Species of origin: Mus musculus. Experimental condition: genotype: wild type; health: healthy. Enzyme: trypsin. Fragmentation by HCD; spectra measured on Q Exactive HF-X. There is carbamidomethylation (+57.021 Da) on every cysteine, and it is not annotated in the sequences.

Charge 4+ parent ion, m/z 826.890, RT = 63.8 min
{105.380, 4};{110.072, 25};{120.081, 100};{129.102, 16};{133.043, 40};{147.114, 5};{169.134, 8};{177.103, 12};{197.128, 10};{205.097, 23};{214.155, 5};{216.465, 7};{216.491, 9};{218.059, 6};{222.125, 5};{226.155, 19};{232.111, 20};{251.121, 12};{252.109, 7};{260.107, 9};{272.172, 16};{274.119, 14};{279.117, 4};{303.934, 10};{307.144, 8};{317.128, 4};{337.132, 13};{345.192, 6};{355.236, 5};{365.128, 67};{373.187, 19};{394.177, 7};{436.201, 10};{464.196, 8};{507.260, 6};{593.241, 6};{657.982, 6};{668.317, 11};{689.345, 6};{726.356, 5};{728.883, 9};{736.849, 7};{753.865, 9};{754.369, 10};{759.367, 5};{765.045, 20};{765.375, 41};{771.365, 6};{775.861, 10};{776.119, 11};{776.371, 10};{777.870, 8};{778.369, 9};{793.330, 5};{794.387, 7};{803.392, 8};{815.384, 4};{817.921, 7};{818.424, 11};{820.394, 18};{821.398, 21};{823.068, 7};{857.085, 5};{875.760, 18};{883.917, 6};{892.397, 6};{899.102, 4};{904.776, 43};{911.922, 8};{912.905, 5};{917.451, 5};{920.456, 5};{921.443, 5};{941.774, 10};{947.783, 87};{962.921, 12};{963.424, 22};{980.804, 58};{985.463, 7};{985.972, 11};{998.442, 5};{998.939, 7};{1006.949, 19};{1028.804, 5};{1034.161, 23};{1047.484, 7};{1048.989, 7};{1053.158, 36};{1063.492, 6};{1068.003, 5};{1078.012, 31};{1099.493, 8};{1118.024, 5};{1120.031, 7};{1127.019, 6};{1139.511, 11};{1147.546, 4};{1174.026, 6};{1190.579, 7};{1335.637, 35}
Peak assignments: H immonium at 110.072; F immonium at 120.081; y1-H2O at 129.102; C(cam) immonium at 133.043; y1 at 147.114; internal-PV-CO at 169.134; a2 at 177.103; internal-PV at 197.128; b2 at 205.097; internal-GC at 218.059; internal-PK at 226.155; internal-CV-CO at 232.111; internal-CV at 260.107; y2 at 307.144; internal-GCV at 317.128; a3 at 337.132; b3 at 365.128; y3 at 394.177; a4 at 436.201; b4 at 464.196; y4 at 507.260; b5 at 593.241; y12++ at 668.317; y13++ at 736.849; y29++++ at 775.861; y29++++ iso1 at 776.119; y29++++ iso2 at 776.371; y14-NH3++ at 777.870; y14-NH3++ iso1 at 778.369; y7 at 820.394; y23+++ at 823.068; y25+++ at 875.760; y26+++ at 904.776; y8 at 921.443; y27+++ at 947.783; y28+++ at 980.804; b19++ at 985.463; y18++ at 985.972; y29+++ at 1034.161; y30+++ at 1053.158; y20++ at 1078.012; y10 at 1139.511; y22++ at 1190.579; y12 at 1335.637
Matches:
1. FGCVESGTSPKPSPTSNVHPVMSTPSELSCK: very strong, 99%
Modifications: only the fixed ones | Share of listed intensity explained: 64% | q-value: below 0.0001 | Taxon: Mus musculus | Observed mass: 3303.531 Da